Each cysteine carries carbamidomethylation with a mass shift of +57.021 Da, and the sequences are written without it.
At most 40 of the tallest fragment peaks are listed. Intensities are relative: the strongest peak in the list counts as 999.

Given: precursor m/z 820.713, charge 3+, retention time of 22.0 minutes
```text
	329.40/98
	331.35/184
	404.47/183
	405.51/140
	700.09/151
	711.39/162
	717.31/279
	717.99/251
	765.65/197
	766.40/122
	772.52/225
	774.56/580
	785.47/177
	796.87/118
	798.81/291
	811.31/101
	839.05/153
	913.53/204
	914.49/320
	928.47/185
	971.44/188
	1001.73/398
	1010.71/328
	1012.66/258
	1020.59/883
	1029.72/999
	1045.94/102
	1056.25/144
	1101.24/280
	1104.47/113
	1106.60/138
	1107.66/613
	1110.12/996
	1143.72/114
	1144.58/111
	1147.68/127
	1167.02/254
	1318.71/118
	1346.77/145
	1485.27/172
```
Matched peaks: -
First choice: no confident match
Neutral mass: 2459.117 Da

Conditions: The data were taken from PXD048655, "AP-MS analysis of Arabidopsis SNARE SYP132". Source organism: Arabidopsis thaliana. The study identifies proteins that associate with the Arabidopsis plasma membrane SNARE SYP132. GFP-SYP132 and the control GPI-GFP were immunoprecipitated with GFP-trap from purified plasma membrane fractions, and the co-purified proteins were identified by LC-MS/MS. The sample: material: plasma membrane fraction, GFP-trap co-immunoprecipitate. Protein cleavage by trypsin. Recorded with CID fragmentation (instrument: LTQ Orbitrap Elite). The fragment scans are low resolution (about ±0.5 m/z).